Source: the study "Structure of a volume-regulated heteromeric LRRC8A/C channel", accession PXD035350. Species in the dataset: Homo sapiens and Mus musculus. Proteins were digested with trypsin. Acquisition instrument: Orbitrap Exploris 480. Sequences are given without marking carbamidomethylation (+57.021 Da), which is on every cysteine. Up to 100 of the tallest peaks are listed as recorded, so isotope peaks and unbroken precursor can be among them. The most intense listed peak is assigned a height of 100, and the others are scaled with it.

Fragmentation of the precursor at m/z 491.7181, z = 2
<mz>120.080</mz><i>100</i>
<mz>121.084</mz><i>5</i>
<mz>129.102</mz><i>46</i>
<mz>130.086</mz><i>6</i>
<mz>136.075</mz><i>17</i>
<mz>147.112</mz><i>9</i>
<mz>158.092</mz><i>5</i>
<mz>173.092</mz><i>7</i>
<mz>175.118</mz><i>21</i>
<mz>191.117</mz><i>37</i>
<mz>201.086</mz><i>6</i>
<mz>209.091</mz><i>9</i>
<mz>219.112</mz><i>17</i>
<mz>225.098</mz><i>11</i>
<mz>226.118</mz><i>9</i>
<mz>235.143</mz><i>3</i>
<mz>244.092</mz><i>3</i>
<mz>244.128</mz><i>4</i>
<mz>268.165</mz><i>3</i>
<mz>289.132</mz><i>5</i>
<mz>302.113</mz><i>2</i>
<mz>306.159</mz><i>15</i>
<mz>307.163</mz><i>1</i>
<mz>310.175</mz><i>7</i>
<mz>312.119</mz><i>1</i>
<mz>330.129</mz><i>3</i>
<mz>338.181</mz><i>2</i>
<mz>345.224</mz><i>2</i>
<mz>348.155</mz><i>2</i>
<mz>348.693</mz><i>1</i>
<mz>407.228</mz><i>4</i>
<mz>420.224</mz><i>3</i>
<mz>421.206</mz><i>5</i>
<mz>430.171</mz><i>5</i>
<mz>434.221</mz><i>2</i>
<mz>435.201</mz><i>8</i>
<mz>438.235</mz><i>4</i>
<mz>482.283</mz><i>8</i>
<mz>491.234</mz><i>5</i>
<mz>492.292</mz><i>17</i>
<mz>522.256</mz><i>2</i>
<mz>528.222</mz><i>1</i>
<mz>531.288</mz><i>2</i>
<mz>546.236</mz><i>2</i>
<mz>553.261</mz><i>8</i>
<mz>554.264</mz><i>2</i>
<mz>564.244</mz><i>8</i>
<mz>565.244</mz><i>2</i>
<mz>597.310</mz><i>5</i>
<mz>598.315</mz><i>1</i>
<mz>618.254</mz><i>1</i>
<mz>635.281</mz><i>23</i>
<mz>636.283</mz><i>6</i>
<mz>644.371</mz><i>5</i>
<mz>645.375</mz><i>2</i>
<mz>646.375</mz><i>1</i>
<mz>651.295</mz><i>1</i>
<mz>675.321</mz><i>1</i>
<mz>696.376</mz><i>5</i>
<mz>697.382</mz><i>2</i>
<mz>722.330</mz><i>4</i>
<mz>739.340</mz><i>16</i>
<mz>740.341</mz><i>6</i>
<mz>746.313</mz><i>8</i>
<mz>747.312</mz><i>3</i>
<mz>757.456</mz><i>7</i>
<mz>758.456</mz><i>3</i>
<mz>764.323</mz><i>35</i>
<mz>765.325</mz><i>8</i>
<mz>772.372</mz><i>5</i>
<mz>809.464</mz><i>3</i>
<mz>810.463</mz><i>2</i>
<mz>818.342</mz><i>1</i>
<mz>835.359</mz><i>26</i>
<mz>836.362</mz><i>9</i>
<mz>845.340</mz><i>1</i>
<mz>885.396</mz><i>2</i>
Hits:
1) FAEAEEMR (prob. 99%)
Calculated mass: 981.4226 Da; Intensity explained: 57%; Observed mass: 981.422 Da; Order not fixed by the main ion series: none
Annotated peaks: y1 = 175.118, y2 = 306.159, y3 = 435.201, y4 = 564.244, y5 = 635.281, y6 = 764.323, y7 = 835.359, b2 = 219.112, b3 = 348.155, y1-NH3 = 158.092, y2-NH3 = 289.132, y4-H2O = 546.236, y5-NH3 = 618.254, y6-H2O = 746.313, a2 = 191.117, internal-AE-CO = 173.092, internal-AE = 201.086, internal-EAE-H2O = 312.119, internal-EAE = 330.129, F immonium = 120.080, F immonium iso1 = 121.084, y2 iso1 = 307.163, y4 iso1 = 565.244, y5 iso1 = 636.283, y6-H2O iso1 = 747.312, y6 iso1 = 765.325, y7 iso1 = 836.362